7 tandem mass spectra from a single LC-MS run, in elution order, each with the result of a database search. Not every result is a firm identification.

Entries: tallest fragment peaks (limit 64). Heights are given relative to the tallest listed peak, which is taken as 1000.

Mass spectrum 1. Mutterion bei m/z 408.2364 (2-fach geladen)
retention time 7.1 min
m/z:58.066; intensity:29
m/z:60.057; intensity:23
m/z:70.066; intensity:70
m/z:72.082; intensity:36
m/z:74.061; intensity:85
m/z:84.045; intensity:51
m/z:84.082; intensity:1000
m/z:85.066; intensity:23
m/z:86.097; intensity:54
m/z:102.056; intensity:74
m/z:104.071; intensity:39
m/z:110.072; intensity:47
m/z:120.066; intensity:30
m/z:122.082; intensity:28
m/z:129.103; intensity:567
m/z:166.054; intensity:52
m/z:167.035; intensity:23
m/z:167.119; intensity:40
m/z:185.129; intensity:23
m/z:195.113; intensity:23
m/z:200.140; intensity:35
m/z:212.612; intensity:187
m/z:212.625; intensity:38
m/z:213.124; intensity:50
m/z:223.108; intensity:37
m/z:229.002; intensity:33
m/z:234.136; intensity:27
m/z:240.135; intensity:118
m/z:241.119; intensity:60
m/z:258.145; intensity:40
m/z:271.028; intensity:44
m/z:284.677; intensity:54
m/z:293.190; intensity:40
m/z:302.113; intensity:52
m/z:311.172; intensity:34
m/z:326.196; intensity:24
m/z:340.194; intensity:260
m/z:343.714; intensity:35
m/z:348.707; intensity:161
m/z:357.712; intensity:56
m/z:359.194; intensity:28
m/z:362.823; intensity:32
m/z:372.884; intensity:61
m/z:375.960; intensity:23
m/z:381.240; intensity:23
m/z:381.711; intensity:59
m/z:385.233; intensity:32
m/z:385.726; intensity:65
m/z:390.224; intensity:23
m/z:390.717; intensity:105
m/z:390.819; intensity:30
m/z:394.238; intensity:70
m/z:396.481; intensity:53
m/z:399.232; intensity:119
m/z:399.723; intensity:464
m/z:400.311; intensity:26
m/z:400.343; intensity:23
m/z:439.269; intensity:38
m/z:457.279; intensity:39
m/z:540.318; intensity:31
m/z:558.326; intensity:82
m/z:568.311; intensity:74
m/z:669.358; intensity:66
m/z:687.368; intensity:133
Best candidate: KETKAPAA
Est. probability: 0.98
Modifications: none
Formula: C35H62N10O12
Calculated mass: 814.4549 Da
Mass error: +4.1 ppm
Matched intensity: 46%
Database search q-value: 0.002
Order not fixed by the main ion series: K4-A5, P6-A8
Marked peaks: y5 at 457.279, y7 at 687.368, b2 at 258.145, b3 at 359.194, b5 at 558.326, y4-H2O at 311.172, y7-H2O at 669.358, b2-H2O at 240.135, b2-NH3 at 241.119, b5-H2O at 540.318, parent-H2O++ at 399.232, parent-NH3++ at 399.723, immonium P at 70.066, immonium T at 74.061, immonium E-H2O at 84.045, immonium K-NH3 at 84.082, immonium E at 102.056

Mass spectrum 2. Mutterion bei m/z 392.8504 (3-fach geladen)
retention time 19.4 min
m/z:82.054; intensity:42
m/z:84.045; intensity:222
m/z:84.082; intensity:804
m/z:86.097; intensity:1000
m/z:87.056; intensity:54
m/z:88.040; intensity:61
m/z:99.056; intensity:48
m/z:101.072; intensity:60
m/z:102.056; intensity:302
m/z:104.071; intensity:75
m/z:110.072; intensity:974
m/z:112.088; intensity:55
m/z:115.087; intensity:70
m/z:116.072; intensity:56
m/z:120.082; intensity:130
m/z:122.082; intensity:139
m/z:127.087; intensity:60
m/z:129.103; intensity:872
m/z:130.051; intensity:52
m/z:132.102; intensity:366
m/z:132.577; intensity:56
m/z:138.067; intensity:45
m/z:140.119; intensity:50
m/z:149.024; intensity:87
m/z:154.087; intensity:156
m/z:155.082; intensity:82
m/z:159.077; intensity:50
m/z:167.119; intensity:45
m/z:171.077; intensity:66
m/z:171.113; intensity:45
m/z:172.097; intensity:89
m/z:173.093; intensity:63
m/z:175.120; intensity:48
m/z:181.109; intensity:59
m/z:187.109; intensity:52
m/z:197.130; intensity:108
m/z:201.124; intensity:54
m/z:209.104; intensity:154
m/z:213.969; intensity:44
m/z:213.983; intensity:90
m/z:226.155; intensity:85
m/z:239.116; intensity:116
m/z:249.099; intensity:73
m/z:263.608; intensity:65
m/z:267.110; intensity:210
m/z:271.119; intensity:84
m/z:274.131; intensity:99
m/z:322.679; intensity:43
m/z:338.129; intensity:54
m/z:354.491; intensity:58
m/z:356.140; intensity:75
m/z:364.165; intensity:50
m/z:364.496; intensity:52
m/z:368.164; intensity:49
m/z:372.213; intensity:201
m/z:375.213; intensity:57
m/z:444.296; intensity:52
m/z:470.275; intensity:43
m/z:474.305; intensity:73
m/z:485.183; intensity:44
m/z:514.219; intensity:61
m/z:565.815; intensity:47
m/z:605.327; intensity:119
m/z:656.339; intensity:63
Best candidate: HAM[Oxidation]ESTRESL
Est. probability: 0.99
Modifications: oxidation on M3
Formula: C46H77N15O19S
Calculated mass: 1175.5241 Da
Mass error: +4.5 ppm
Matched intensity: 40%
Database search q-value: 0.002
Order not fixed by the main ion series: H1-A2, T6-S9
Marked peaks: y1 at 132.102, y5 at 605.327, b2 at 209.104, b3 at 356.140, b4 at 485.183, y2-H2O at 201.124, b3-H2O at 338.129, b9-H2O++ at 514.219, a2 at 181.109, immonium E-H2O at 84.045, immonium L/I at 86.097, immonium E at 102.056, immonium H at 110.072, immonium R-NH3 at 112.088

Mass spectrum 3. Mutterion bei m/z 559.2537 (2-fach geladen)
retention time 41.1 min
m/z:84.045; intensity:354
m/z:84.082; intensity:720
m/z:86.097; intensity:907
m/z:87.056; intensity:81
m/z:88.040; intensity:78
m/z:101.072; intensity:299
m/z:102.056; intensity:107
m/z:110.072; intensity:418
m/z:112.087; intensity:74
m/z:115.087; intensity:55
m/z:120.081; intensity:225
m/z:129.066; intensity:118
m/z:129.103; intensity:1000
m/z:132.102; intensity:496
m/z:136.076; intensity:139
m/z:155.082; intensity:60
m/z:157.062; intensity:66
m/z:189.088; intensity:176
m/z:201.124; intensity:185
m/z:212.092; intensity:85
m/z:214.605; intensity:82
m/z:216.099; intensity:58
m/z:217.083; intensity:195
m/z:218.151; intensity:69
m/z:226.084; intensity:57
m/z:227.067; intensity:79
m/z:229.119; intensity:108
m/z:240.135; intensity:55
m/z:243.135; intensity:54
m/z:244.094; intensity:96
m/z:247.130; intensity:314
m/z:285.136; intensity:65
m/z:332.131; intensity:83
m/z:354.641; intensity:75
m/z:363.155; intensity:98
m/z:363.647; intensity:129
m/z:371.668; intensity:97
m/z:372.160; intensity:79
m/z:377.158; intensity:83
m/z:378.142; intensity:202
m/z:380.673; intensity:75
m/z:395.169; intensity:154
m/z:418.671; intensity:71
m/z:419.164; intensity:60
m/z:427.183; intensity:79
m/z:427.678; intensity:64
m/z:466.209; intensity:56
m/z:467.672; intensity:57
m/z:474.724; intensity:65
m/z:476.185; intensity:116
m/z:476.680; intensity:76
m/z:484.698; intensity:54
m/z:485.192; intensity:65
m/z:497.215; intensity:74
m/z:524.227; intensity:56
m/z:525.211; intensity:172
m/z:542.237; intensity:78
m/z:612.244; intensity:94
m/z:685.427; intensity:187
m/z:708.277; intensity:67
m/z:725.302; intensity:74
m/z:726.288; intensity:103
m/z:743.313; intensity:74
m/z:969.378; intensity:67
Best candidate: QEHFSNQDL
Est. probability: 0.99
Modifications: none
Formula: C47H68N14O18
Calculated mass: 1116.4836 Da
Mass error: +8.3 ppm
Matched intensity: 55%
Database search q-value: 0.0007
Order not fixed by the main ion series: Q1-H3, S5-N6
Marked peaks: y1 at 132.102, y2 at 247.130, b3 at 395.169, b4 at 542.237, b6 at 743.313, b6++ at 372.160, y2-H2O at 229.119, b3-H2O at 377.158, b3-NH3 at 378.142, b4-H2O at 524.227, b4-NH3 at 525.211, b5-NH3 at 612.244, b6-H2O at 725.302, b6-NH3 at 726.288, b6-H2O++ at 363.155, b6-NH3++ at 363.647, b7-H2O++ at 427.183, b7-NH3++ at 427.678, b8-NH3 at 969.378, b8-H2O++ at 484.698, b8-NH3++ at 485.192, a1 at 101.072, int. QD-CO at 216.099, int. QD at 244.094, int. HF at 285.136, immonium E-H2O at 84.045, immonium L/I at 86.097, immonium N at 87.056, immonium D at 88.040, immonium E at 102.056, immonium H at 110.072, immonium F at 120.081

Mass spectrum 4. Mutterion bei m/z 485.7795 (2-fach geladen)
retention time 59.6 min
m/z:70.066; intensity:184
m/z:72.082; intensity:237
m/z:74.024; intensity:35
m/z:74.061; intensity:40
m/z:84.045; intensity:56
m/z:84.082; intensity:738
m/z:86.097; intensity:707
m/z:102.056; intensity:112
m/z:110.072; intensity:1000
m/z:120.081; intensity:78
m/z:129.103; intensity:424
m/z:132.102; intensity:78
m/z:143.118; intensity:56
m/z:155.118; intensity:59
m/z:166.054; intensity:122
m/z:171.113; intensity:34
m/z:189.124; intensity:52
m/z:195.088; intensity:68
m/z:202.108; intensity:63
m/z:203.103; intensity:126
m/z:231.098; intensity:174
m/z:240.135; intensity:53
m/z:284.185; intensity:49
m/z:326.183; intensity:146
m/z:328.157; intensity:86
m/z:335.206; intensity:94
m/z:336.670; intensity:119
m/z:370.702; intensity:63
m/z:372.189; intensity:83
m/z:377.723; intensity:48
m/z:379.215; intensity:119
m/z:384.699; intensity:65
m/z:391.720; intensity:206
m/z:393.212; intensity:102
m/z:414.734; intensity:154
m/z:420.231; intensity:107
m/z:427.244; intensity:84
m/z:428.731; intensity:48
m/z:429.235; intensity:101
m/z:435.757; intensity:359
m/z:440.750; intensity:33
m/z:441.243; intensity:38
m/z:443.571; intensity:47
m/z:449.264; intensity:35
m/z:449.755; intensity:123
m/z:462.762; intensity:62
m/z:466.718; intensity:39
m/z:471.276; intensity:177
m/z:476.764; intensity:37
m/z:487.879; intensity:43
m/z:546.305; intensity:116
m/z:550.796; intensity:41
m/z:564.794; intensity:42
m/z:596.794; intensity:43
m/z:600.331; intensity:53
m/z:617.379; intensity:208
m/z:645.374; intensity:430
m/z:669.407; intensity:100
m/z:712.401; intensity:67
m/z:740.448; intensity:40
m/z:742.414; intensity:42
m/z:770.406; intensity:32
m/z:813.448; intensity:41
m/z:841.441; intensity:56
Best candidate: RELFVHGL
Est. probability: 0.90
Modifications: none
Formula: C45H71N13O11
Calculated mass: 969.5396 Da
Mass error: +5.0 ppm
Matched intensity: 42%
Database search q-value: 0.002
Order not fixed by the main ion series: R1-F4
Marked peaks: y1 at 132.102, y2 at 189.124, y3 at 326.183, b4 at 546.305, b5 at 645.374, b6++ at 391.720, b7++ at 420.231, y2-H2O at 171.113, a5 at 617.379, immonium V at 72.082, immonium E-H2O at 84.045, immonium L/I at 86.097, immonium E at 102.056, immonium H at 110.072, immonium F at 120.081

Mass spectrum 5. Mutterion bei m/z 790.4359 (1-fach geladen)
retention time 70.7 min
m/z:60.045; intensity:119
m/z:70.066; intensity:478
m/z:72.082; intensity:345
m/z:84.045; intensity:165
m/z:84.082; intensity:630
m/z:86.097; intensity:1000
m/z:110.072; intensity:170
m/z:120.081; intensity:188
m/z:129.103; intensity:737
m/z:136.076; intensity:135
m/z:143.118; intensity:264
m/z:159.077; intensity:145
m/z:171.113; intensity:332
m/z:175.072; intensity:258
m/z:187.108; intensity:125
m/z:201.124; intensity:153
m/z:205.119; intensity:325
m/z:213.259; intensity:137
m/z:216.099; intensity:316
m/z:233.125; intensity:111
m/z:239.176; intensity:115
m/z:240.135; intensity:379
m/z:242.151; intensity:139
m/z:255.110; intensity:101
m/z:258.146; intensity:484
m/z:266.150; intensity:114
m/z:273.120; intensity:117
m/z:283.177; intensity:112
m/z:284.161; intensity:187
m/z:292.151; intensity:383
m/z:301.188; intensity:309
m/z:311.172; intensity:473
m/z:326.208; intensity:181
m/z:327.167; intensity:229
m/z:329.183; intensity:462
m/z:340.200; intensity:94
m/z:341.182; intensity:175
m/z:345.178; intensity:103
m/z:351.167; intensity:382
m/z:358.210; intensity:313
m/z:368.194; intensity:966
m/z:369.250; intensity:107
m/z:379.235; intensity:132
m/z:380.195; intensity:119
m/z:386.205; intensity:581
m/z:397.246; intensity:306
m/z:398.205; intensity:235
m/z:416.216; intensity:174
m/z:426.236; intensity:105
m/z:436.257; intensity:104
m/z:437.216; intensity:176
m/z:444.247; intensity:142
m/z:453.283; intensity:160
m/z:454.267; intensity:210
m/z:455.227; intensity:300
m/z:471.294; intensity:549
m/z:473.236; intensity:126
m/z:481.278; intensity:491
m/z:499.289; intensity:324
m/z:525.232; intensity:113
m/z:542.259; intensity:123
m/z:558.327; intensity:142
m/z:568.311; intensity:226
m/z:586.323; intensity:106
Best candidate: GLSAGLSSV
Est. probability: 0.99
Modifications: none
Formula: C33H59N9O13
Calculated mass: 789.4232 Da
Mass error: +6.8 ppm
Matched intensity: 56%
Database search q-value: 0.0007
Order not fixed by the main ion series: G1-L2, S8-V9
Marked peaks: y2 at 205.119, y3 at 292.151, b2 at 171.113, b3 at 258.146, b4 at 329.183, b5 at 386.205, b6 at 499.289, b7 at 586.323, y2-H2O at 187.108, y5-H2O at 444.247, b4-H2O at 311.172, b5-H2O at 368.194, b6-H2O at 481.278, b7-H2O at 568.311, a2 at 143.118, a4 at 301.188, a5 at 358.210, a6 at 471.294, a7 at 558.327, int. SA at 159.077, int. SS at 175.072, int. LS at 201.124, int. SAG at 216.099, int. AGL at 242.151, int. GLSS at 345.178, immonium S at 60.045, immonium V at 72.082, immonium L/I at 86.097

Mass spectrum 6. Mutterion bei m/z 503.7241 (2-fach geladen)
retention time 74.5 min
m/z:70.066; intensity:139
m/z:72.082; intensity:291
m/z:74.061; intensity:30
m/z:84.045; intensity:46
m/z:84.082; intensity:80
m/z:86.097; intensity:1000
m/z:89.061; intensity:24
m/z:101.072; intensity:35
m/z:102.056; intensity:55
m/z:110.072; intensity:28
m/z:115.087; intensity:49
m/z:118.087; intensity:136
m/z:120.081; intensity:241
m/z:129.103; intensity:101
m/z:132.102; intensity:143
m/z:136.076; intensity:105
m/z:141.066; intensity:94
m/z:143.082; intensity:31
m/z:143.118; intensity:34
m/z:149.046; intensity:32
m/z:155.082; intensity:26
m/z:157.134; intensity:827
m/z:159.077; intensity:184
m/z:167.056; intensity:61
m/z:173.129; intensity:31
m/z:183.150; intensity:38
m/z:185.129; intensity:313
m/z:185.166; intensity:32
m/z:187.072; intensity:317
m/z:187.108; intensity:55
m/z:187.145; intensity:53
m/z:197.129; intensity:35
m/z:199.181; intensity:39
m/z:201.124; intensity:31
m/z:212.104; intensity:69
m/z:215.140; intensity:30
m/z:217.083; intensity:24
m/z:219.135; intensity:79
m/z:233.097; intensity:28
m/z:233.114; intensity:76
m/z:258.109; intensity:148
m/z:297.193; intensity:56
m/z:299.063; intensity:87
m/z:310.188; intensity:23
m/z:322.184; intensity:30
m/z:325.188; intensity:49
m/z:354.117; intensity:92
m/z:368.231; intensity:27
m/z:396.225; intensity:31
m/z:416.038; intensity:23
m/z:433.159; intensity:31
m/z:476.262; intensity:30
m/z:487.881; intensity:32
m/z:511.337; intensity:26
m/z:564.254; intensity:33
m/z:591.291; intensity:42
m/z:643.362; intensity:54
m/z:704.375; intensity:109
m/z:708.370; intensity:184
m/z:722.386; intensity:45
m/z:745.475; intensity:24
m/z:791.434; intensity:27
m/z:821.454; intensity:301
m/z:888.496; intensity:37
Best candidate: QEANDSETL
Est. probability: 0.45
Marked peaks: y1 at 132.102, y5 at 564.254, b2 at 258.109, y2-H2O at 215.140, a1 at 101.072, int. DSET at 433.159, immonium T at 74.061, immonium E-H2O at 84.045, immonium L/I at 86.097, immonium E at 102.056

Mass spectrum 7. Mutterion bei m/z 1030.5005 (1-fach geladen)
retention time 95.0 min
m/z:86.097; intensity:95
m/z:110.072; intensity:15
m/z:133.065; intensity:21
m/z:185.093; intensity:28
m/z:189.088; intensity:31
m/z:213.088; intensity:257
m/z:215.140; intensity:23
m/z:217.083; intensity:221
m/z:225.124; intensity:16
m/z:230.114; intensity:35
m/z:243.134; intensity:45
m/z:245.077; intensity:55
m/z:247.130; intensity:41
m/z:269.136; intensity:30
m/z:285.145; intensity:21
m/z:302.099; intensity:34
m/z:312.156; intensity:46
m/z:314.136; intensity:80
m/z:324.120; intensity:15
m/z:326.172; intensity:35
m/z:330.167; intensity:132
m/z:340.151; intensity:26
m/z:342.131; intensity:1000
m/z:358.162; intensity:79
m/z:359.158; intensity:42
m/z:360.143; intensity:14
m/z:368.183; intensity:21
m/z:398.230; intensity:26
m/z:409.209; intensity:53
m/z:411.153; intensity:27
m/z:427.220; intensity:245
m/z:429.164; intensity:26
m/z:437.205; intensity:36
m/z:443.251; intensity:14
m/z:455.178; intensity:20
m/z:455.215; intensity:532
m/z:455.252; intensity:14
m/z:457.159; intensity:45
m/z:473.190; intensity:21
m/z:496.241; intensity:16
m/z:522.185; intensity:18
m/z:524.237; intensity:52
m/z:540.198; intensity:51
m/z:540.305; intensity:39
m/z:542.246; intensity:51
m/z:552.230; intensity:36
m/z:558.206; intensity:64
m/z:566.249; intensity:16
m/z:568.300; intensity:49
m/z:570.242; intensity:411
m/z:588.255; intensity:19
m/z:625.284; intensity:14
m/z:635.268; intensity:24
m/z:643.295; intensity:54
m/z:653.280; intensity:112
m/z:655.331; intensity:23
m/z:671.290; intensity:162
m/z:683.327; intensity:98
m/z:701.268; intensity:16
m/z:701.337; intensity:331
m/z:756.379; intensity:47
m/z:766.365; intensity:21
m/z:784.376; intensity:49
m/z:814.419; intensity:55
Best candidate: SELPDEIDI
Est. probability: 0.99
Modifications: none
Formula: C44H71N9O19
Calculated mass: 1029.4866 Da
Mass error: +6.4 ppm
Matched intensity: 74%
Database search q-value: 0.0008
Order not fixed by the main ion series: S1-E2, D8-I9
Marked peaks: y2 at 247.130, y6 at 701.337, y7 at 814.419, b2 at 217.083, b3 at 330.167, b4 at 427.220, b5 at 542.246, b6 at 671.290, b7 at 784.376, y6-H2O at 683.327, b4-H2O at 409.209, b5-H2O at 524.237, b6-H2O at 653.280, b7-H2O at 766.365, a2 at 189.088, a6 at 643.295, a7 at 756.379, int. PDE-H2O at 324.120, int. LPD at 326.172, int. DEI-H2O at 340.151, int. PDE at 342.131, int. DEI at 358.162, int. ELPD at 455.215, int. DEID at 473.190, int. PDEID at 570.242, immonium L/I at 86.097

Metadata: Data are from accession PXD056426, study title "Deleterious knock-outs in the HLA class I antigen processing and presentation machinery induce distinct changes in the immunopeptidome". Material from Homo sapiens was analysed. Conditions of this sample: strain: HAP1; material: cultured cells; extract: HLA class I immunopeptides (W6/32 immunoprecipitation). The samples were not digested with a protease. Instrument: Q Exactive HF; fragmentation: HCD.